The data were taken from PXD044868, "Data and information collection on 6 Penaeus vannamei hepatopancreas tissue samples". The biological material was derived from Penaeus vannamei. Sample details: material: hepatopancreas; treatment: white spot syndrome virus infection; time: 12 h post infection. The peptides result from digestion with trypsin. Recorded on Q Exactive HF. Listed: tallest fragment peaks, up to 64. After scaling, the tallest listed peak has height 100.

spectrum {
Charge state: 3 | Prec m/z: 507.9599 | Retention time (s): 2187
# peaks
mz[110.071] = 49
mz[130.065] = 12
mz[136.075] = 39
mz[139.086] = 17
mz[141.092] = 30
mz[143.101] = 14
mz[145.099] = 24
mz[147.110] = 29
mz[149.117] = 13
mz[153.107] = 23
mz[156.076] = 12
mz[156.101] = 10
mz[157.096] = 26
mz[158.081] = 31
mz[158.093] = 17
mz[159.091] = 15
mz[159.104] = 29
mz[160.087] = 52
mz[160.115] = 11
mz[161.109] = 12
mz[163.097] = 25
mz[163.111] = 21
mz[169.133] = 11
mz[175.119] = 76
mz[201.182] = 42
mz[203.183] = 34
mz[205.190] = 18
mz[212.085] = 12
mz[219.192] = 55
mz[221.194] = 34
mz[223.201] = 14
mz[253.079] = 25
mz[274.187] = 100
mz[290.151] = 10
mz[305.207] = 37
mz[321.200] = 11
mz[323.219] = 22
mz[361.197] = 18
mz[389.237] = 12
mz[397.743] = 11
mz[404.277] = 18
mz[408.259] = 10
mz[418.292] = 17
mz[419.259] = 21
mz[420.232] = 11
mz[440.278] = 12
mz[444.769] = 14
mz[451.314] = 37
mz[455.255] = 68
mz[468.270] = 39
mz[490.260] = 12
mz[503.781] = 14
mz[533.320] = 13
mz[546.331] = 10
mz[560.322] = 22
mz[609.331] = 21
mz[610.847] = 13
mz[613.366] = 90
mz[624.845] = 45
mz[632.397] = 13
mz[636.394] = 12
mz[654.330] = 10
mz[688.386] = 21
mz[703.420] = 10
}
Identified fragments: 136.075 [imm. Y], 158.093 [y1-17], 175.119 [y1], 274.187 [y2], 397.743 [b4^2], 440.278 [a1], 455.255 [b5^2], 468.270 [b1], 503.781 [b6^2], 560.322 [b7^2], 613.366 [y5], 624.845 [b8^2]
Putative peptide: [iTRAQ8plex]-YLGRDPLEVR
Probability correct: 99%
Alternative assignments: nothing close
Calculated monoisotopic mass: 1520.8618 Da; Error: -2.6 ppm; Explained intensity: 33%; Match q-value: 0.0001; Protein match: Xanthine dehydrogenase (C7M84_013571, A0A3R7NW33); Location: 883-892; Order not shown by the fragments: L2-R4